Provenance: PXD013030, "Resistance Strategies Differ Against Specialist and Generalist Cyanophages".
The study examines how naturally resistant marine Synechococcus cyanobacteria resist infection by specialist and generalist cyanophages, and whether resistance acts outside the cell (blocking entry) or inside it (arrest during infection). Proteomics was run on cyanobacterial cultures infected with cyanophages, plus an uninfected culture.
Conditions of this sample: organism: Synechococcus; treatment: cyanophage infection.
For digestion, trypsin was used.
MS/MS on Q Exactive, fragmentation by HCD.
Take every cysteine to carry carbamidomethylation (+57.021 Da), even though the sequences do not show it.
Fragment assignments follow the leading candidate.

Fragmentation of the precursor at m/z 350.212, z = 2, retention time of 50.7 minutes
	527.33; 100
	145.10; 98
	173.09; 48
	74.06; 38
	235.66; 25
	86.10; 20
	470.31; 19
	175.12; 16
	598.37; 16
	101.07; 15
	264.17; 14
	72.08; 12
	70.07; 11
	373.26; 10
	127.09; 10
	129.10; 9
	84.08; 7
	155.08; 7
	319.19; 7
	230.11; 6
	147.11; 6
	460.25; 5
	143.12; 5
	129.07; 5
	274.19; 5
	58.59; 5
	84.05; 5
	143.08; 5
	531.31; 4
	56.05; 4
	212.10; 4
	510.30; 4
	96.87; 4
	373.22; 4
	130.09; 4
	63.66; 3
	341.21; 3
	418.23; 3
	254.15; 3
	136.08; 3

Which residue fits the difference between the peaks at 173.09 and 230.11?
A difference of 57.02 is observed; it matches glycine (G), residue mass 57.02.

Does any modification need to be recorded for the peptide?
No.

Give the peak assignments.
y1 +R (175.12), y2 +V (274.19), y3 +V (373.26), y4 +P (470.31), y4^2 (235.66), y5 +G (527.33), y5^2 (264.17), y6 +A (598.37), b2 +TA (173.09), b3 +G (230.11), y5-NH3 (510.30), b2-H2O (155.08), b3-H2O (212.10), a1 (74.06), a2 (145.10), p-H2O^2 (341.21), int(AG-CO) (101.07), int(AG) (129.07), int(GPV) (254.15), imm. P (70.07), imm. V (72.08)

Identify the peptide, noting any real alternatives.
TAGPVVR
Reliability: very high

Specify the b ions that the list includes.
b2 and b3.

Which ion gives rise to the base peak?
The peak at m/z 527.33 belongs to y5, i.e. the last 5 residues (GPVVR), charge 1+.